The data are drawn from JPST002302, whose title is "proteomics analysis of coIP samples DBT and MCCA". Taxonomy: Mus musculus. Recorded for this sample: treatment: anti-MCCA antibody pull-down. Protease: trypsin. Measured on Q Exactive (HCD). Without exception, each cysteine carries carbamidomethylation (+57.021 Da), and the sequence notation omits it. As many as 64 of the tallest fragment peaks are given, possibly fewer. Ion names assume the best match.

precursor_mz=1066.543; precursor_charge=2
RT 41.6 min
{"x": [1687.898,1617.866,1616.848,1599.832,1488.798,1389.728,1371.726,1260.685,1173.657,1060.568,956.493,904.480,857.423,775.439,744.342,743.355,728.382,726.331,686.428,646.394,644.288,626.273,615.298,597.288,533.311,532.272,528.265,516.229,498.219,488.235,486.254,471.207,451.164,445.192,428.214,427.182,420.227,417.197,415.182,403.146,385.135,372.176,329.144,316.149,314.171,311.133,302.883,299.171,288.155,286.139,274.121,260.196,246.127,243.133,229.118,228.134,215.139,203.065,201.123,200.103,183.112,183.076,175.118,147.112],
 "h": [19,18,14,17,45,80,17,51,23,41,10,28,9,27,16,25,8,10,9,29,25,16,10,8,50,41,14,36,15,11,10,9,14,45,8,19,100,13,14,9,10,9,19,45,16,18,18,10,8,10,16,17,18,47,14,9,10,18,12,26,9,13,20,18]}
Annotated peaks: 147.112: y1 | 183.112: int. SL-H2O | 200.103: int. AQ | 201.123: int. SL | 203.065: b2 | 215.139: int. LE-CO | 228.134: int. QV | 229.118: int. DL | 243.133: int. LE | 246.127: int. LC-CO | 260.196: y2 | 274.121: int. LC | 288.155: a3 | 299.171: int. AQV | 311.133: int. EAQ-H2O | 314.171: int. LEA | 316.149: b3 | 329.144: int. EAQ | 372.176: int. EEL | 417.197: a4 | 420.227: y3 | 427.182: b4-H2O | 428.214: int. EAQV | 445.192: b4 | 488.235: a5 | 498.219: b5-H2O | 516.229: b5 | 533.311: y4 | 626.273: b6-H2O | 644.288: b6 | 646.394: y5 | 726.331: b7-NH3 | 743.355: b7 | 775.439: y6 | 904.480: y7 | 1060.568: y8 | 1173.657: y9 | 1260.685: y10 | 1371.726: y11-H2O | 1389.728: y11 | 1488.798: y12 | 1599.832: y13-NH3 | 1616.848: y13 | 1687.898: y14
Ranked matches:
1. SDLEAQVESLREELLCLK 99%
Modifications: only the fixed ones
Chemical formula: C90H154N24O33S
Intensity explained: 80%
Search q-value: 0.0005
Protein: Keratin, type I cuticular Ha4 (Krt34, Q9D646)
Organism: Mus musculus
Order not fixed by the main ion series: S1-D2